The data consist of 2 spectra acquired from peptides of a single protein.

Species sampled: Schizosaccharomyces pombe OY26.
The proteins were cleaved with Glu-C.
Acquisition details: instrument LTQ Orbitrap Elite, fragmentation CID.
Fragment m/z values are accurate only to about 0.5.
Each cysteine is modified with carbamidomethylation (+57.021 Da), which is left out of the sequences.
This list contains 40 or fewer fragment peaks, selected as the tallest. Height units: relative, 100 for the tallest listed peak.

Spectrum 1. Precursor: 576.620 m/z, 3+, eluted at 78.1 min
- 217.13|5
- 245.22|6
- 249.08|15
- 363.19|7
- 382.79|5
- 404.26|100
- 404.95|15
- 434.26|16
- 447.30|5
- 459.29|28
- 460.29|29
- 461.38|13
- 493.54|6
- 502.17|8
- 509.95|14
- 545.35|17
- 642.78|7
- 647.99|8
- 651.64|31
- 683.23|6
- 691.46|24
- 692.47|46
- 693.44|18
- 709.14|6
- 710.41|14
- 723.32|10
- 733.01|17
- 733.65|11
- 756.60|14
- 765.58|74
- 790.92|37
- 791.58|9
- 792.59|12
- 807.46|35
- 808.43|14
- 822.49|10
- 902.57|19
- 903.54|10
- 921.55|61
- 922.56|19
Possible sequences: {"VVIDHDLEPFEASKE": "99%"}
Peak labels:
- y3, 363.19
- y4, 434.26
- y6, 710.41
- y7, 807.46
- y7²⁺, 404.26
- y11²⁺, 651.64
- y12²⁺, 709.14
- y13²⁺, 765.58
- b7, 792.59
- b8, 921.55
- b9²⁺, 509.95
- b11²⁺, 647.99
- b12²⁺, 683.23
- b14²⁺, 790.92
- y5-H2O, 545.35
- y13-H2O²⁺, 756.60
- y7 isotope, 808.43
- b8 isotope, 922.56

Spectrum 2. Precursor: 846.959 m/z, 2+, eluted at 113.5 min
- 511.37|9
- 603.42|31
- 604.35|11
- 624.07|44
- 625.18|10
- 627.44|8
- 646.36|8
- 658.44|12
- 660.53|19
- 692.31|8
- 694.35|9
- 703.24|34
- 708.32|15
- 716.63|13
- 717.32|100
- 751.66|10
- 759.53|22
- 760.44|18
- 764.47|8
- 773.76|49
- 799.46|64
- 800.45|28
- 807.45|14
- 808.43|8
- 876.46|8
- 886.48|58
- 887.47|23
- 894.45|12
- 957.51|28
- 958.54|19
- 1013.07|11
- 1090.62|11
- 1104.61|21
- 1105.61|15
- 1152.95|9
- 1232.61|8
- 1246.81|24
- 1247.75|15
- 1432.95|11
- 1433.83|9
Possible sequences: {"LLAYQFASPVRWIE": "99%"}
Peak labels:
- y4, 603.42
- y6, 799.46
- y7, 886.48
- y8, 957.51
- y9, 1104.61
- y10, 1232.61
- b7, 807.45
- b8, 894.45
- b10, 1090.62
- b11, 1246.81
- b11²⁺, 624.07
- b12²⁺, 717.32
- b13²⁺, 773.76
- b8-H2O, 876.46
- b13-H2O²⁺, 764.47
- a6, 708.32
- y4 isotope, 604.35
- y6 isotope, 800.45
- b7 isotope, 808.43
- y7 isotope, 887.47
- y8 isotope, 958.54
- y9 isotope, 1105.61
- b11 isotope, 1247.75

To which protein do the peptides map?
Fatty acid synthase subunit alpha (fas2, Q10289).